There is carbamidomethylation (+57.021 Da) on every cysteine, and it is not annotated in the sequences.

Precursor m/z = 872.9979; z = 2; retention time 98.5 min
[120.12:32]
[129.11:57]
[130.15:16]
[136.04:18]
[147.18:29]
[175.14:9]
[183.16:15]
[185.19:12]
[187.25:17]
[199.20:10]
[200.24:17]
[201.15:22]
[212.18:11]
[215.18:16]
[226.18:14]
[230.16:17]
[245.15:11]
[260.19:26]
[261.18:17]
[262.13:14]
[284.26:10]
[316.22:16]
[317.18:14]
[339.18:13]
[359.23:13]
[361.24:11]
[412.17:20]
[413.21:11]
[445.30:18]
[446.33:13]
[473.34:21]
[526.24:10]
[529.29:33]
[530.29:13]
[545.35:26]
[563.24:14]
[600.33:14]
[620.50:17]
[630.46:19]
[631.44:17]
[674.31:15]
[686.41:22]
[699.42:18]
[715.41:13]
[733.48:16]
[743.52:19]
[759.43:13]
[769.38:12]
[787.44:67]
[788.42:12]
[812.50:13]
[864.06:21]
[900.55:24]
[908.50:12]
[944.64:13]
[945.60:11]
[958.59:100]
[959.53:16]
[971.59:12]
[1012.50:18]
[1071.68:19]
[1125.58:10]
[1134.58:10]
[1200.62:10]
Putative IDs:
#1 KTSLDELPQLFNVLK | high
Elemental formula: C80H133N19O24; Theoretical neutral mass: 1743.9771 Da; Precursor mass error: +2.4 ppm; Share of listed intensity explained: 49%; Backbone bonds with an ion: 11 of 14; Stretches of unproven order: K1-T2, L4-D5, P8-Q9
Fragment annotation: immonium F 120.12 | y1-H2O 129.11 | y1 147.18 | b2-H2O 212.18 | b2 230.16 | y2 260.19 | b3 317.18 | y3 359.23 | y4 473.34 | b5 545.35 | y5 620.50 | b6 674.31 | y6 733.48 | a7 759.43 | b7-H2O 769.38 | b7 787.44 | b7 M+1 788.42 | p-H2O++ 864.06 | y8 958.59 | y8 M+1 959.53 | b9 1012.50 | y9 1071.68 | b10 1125.58 | y10 1200.62

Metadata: Taxon: Salmonella phage SPN3US. Conditions of this sample: material: cells; medium: M9CA medium with glucose. Protein cleavage by trypsin. Recorded on Orbitrap Fusion Lumos. Fragment tolerance: 0.5 m/z.